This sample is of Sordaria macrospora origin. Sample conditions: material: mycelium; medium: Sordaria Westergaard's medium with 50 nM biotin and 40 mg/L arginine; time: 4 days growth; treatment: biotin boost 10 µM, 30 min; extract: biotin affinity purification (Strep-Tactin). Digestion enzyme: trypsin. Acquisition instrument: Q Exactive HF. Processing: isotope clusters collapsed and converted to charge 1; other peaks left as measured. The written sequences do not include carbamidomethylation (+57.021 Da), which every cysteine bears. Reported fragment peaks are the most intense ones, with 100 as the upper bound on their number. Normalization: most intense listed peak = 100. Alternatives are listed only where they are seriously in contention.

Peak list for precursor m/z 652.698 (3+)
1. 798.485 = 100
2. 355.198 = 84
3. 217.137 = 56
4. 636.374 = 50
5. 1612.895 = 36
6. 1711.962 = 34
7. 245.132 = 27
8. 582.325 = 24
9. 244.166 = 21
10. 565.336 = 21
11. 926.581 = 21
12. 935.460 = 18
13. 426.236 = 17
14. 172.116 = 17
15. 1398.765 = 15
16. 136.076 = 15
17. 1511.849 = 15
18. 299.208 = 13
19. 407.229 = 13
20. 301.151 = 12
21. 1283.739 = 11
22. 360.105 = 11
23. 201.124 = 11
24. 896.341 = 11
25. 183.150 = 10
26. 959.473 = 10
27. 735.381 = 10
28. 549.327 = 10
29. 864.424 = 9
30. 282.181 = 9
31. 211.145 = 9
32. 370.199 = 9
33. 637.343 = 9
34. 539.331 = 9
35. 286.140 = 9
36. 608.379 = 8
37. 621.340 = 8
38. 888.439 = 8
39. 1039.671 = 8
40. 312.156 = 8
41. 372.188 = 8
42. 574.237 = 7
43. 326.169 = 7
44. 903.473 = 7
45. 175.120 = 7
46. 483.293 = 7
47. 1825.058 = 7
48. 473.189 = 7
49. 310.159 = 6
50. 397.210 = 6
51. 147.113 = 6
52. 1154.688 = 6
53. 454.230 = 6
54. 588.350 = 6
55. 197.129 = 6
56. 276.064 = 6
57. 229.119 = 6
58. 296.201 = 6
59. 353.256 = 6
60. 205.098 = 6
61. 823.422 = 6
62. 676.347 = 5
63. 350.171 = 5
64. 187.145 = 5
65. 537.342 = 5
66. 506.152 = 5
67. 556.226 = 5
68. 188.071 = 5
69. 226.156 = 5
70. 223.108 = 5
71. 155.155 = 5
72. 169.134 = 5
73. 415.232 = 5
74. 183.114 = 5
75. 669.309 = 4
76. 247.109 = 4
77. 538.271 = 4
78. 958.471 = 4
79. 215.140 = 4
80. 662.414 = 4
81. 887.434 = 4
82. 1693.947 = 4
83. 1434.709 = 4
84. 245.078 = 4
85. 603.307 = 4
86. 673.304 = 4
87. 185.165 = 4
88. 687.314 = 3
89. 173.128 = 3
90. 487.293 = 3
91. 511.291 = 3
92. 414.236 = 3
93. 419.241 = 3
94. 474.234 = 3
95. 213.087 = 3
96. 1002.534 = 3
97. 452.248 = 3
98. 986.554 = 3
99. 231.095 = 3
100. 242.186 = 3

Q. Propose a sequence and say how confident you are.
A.
* MLVTLDEDLKPLTVNVR | 99%

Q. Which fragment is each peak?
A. 175.120 is y1; 588.350 is y5; 798.485 is y7; 926.581 is y8; 1039.671 is y9; 1154.688 is y10; 1283.739 is y11; 1398.765 is y12; 1511.849 is y13; 1612.895 is y14; 1711.962 is y15; 1825.058 is y16; 245.132 is b2; 1693.947 is y15-H2O; 217.137 is a2; 360.105 is int(DED); 414.236 is int(TVNV); 473.189 is int(LDED)

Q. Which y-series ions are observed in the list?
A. y1, y5, y7, y8, y9, y10, y11, y12, y13, y14, y15 and y16.

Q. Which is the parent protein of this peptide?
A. 26S proteasome regulatory subunit RPN1 (SMACR_04798, A0A8S9A7L0), residues 821 to 837.

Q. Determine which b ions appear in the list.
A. b2.

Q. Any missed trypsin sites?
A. Missed cleavages: none.